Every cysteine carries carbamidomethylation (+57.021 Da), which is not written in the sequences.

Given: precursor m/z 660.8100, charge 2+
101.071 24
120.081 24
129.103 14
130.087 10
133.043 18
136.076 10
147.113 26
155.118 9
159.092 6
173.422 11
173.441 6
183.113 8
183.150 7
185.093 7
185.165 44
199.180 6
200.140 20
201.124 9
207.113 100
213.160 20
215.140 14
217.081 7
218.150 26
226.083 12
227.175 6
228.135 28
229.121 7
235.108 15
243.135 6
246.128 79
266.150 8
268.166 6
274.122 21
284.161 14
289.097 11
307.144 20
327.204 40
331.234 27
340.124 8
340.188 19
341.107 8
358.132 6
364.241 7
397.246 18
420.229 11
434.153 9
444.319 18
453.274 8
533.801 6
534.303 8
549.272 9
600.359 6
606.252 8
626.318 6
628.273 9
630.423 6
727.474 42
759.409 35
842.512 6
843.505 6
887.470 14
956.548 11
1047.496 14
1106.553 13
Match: CLCGAPLEICK
How sure: 99%
Other possibilities: none close
Elemental formula: C54H93N15O17S3
Precursor mass error: +1.4 ppm
Share of listed intensity explained: 31%
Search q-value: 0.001
Precursor neutral mass: 1319.605 Da
Residues whose order the peaks leave open: C1-L2, G4-A5, P6-L7
Peak identities:
m/z 147.113: y1
m/z 307.144: y2
m/z 420.229: y3
m/z 549.272: y4
m/z 759.409: y6
m/z 887.470: y8
m/z 1047.496: y9
m/z 274.122: b2
m/z 434.153: b3
m/z 129.103: y1-18
m/z 130.087: y1-17
m/z 133.043: a1
m/z 246.128: a2
m/z 289.097: int CGA
m/z 340.188: int PLE
m/z 453.274: int PLEI

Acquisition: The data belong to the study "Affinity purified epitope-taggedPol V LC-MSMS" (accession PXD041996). Sample species: Arabidopsis thaliana. Sample conditions: strain: T87 cell line; material: cultured cells; genotype: stably expressing 3xFLAG-10xHis-NRPE1 and GFP; extract: anti-FLAG affinity purified Pol V complex; medium: JPL3 medium. Digestion protease: trypsin. Mass spectrometer Q Exactive, fragmentation HCD.